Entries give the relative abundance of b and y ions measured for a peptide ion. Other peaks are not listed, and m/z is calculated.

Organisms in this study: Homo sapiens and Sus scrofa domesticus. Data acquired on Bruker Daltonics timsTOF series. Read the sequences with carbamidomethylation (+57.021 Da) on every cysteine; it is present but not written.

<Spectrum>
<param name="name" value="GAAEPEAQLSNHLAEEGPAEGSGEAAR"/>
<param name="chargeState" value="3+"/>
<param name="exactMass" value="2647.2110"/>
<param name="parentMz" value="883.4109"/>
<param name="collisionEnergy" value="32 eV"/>
<mz_array>565.757 647.311 754.337 776.353 891.406 1001.465 1160.544</mz_array>
<intensity_array>64 40 35 36 73 76 100</intensity_array>
<label>"y12++" "y7" "b8" "y8" "y18++" "y11" "y23++"</label>
</Spectrum>

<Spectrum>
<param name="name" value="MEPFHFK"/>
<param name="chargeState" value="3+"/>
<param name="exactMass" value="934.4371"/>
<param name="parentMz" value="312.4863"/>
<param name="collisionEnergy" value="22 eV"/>
<mz_array>294.181 338.184 431.240 578.309 675.361</mz_array>
<intensity_array>50 66 76 100 21</intensity_array>
<label>"y2" "y5++" "y3" "y4" "y5"</label>
</Spectrum>

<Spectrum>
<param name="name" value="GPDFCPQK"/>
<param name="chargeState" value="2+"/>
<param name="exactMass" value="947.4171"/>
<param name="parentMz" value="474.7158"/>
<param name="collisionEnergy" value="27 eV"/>
<mz_array>270.108 275.171 372.224 417.177 532.255 577.208 679.323 794.350 802.319</mz_array>
<intensity_array>33 26 100 31 38 24 49 94 14</intensity_array>
<label>"b3" "y2" "y3" "b4" "y4" "b5" "y5" "y6" "b7"</label>
</Spectrum>

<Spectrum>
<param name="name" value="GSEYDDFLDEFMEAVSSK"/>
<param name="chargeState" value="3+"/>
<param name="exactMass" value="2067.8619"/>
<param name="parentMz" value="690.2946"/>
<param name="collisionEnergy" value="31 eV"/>
<mz_array>420.245 449.721 491.282 620.325 751.365 814.289 898.434 1027.476 1042.400 1142.503 1318.511</mz_array>
<intensity_array>61 81 83 51 22 33 27 100 40 10 55</intensity_array>
<label>"y4" "y8++" "y5" "y6" "y7" "b7" "y8" "y9" "b9" "y10" "b11"</label>
</Spectrum>

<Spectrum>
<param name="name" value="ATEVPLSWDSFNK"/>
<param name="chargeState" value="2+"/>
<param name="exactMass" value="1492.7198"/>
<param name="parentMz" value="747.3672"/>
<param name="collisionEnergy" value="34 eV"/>
<mz_array>302.135 401.203 495.256 610.283 611.340 796.362 883.394 996.479 999.478 1093.531</mz_array>
<intensity_array>30 100 50 32 46 49 44 36 29 49</intensity_array>
<label>"b3" "b4" "y4" "y5" "b6" "y6" "y7" "y8" "b9" "y9"</label>
</Spectrum>

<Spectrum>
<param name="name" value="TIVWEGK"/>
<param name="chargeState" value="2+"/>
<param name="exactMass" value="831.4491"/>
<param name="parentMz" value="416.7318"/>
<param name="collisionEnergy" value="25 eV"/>
<mz_array>204.134 333.177 519.256 618.325 731.409</mz_array>
<intensity_array>63 70 100 52 65</intensity_array>
<label>"y2" "y3" "y4" "y5" "y6"</label>
</Spectrum>

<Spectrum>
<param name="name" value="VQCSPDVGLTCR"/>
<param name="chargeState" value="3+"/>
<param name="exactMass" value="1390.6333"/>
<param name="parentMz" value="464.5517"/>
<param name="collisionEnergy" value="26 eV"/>
<mz_array>388.165 436.197 475.197 549.281 572.250 606.303 687.277 705.371 917.451</mz_array>
<intensity_array>23 59 21 18 8 100 19 23 3</intensity_array>
<label>"b3" "y3" "b4" "y4" "b5" "y5" "b6" "y6" "y8"</label>
</Spectrum>

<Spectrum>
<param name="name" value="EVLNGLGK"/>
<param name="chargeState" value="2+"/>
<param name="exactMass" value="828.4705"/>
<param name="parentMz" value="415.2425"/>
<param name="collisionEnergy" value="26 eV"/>
<mz_array>317.218 374.240 488.283 601.367 700.435</mz_array>
<intensity_array>62 48 100 69 51</intensity_array>
<label>"y3" "y4" "y5" "y6" "y7"</label>
</Spectrum>

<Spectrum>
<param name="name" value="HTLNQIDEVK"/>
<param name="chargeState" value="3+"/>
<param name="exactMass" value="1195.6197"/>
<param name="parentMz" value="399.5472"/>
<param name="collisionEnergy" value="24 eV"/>
<mz_array>239.114 352.198 375.224 466.241 490.251 594.299 603.335 951.453</mz_array>
<intensity_array>37 30 26 20 100 41 27 12</intensity_array>
<label>"b2" "b3" "y3" "b4" "y4" "b5" "y5" "b8"</label>
</Spectrum>

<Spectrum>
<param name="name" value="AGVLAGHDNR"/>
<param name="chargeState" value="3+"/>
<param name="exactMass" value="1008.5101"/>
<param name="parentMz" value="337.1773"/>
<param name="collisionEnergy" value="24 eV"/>
<mz_array>271.128 289.162 335.157 404.189 541.248 598.269 669.306 782.390</mz_array>
<intensity_array>47 27 32 24 33 100 59 43</intensity_array>
<label>"y4++" "y2" "y6++" "y3" "y4" "y5" "y6" "y7"</label>
</Spectrum>